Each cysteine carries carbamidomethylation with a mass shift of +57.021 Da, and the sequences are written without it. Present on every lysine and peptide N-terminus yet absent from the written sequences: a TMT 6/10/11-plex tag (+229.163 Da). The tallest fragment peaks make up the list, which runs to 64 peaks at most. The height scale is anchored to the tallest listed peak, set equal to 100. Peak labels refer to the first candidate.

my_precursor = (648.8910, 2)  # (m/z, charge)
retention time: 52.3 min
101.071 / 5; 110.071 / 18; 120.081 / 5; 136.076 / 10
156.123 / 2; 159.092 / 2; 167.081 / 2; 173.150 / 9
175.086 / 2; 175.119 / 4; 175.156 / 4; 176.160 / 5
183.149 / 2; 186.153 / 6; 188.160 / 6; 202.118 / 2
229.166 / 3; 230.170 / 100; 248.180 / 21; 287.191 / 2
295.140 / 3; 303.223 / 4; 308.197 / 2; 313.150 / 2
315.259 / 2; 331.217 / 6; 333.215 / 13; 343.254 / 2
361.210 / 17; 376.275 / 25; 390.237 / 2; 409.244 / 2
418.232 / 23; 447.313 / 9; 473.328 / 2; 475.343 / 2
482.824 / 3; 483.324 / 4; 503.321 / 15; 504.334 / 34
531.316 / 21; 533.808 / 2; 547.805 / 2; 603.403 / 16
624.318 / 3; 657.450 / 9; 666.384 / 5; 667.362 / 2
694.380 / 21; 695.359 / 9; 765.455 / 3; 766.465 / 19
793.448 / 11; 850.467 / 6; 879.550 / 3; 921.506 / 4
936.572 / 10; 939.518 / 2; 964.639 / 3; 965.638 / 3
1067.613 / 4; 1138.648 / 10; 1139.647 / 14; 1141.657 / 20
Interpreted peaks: 376.275 y1, 447.313 y2, 504.334 y3, 603.403 y4, 766.465 y5, 879.550 y6, 936.572 y7, 361.210 b1, 418.232 b2, 531.316 b3, 694.380 b4, 793.448 b5, 850.467 b6, 921.506 b7, 333.215 a1, 390.237 a2, 503.321 a3, 666.384 a4, 765.455 a5, 136.076 imm. Y, 230.170 whole tag
Best candidate: MGIYVGAK
Match confidence: tentative
Also possible: MGLYVGAK - tentative
I/L variants: identical fragment masses.

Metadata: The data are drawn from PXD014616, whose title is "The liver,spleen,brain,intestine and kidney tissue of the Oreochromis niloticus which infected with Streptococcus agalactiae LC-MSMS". Taxon: Oreochromis niloticus niloticus. Tissue lysis in urea/SDS, reduction, alkylation, trypsin digestion, TMT labelling, pooling, high-pH reversed-phase fractionation, then nanoLC C18 with Q Exactive MS/MS (m/z 350-1300). Conditions of this sample: fraction: 10. Protease: trypsin. Spectra were recorded on Q Exactive using HCD fragmentation.